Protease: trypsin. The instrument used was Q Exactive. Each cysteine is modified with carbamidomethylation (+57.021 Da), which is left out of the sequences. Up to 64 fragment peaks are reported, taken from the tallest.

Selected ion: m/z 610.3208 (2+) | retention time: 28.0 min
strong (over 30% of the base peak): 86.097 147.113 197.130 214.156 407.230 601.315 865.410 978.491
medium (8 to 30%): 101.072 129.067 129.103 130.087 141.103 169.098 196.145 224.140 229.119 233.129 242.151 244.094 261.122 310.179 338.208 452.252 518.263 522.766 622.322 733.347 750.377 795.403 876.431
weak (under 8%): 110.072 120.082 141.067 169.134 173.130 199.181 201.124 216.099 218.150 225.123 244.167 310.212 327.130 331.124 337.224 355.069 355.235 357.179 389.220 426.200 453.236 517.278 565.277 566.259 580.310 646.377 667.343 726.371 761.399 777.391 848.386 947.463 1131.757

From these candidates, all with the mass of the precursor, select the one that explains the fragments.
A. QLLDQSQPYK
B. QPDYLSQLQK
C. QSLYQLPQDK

QLLDQSQPYK, choice A. The b and y ions that match come to 9 for A, 1 for B and 2 for C.

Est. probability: 99%
Peaks accounted for:
| m/z | ion |
|---|---|
| 407.23 | y3 |
| 86.10 | imm. L/I |
| 214.16 | a2 |
| 978.49 | y8 |
| 865.41 | y7 |
| 601.32 | precursor-H2O++ |
| 147.11 | y1 |
| 233.13 | PY-CO internal |
| 750.38 | y6 |
| 129.10 | y1-H2O |
| 622.32 | y5 |
| 224.14 | b2-H2O |
| 261.12 | PY internal |
| 101.07 | a1 |
| 310.18 | y2 |
| 242.15 | b2 |
| 130.09 | y1-NH3 |
| 452.25 | b4-H2O |
| 795.40 | b7-H2O |
| 733.35 | y6-NH3 |
| 518.26 | y4-NH3 |
| 244.09 | DQ internal |
| 338.21 | b3-NH3 |
| 229.12 | LD internal |
| 355.24 | b3 |
| 453.24 | b4-NH3 |
| 216.10 | QS internal |
| 357.18 | LDQ internal |
| 337.22 | b3-H2O |
| 225.12 | b2-NH3 |
| 201.12 | LD-CO internal |
| 580.31 | b5-H2O |
| 667.34 | b6-H2O |
| 848.39 | y7-NH3 |
| 389.22 | y3-H2O |
| 517.28 | y4-H2O |
| 331.12 | DQS internal |